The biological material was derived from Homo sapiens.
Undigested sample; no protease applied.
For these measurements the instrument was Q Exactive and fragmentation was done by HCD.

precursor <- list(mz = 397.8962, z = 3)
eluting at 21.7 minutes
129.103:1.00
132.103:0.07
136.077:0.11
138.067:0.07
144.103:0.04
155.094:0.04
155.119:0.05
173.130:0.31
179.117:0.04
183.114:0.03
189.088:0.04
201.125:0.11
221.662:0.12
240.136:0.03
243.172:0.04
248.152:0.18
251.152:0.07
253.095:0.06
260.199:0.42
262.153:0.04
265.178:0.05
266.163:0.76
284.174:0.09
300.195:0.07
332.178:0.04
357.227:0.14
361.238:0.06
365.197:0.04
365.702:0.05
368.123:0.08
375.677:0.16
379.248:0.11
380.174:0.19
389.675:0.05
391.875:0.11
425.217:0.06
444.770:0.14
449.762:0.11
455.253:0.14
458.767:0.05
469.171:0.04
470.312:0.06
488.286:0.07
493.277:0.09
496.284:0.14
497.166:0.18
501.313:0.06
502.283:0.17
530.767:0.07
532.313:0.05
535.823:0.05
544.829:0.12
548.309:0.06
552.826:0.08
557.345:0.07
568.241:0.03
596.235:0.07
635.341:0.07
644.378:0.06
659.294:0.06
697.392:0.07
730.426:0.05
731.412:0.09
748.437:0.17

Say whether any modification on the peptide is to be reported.
No, none.

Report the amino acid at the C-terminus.
It is glycine (G).

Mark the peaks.
548.309 → y6
635.341 → y7
496.284 → y10(2+)
552.826 → y11(2+)
201.125 → b2
357.227 → b3
179.117 → b3(2+)
470.312 → b4
557.345 → b5
644.378 → b6
731.412 → b7
458.767 → b9(2+)
502.283 → b10(2+)
183.114 → b2-18
449.762 → b9-18(2+)
493.277 → b10-18(2+)
173.130 → a2

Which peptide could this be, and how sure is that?
1. SLRISSSKGSLG, probability 0.99

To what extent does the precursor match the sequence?
Computed m/z 397.8946, giving +4.1 ppm error.

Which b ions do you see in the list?
b2, b3, b4, b5, b6, b7, b9 and b10.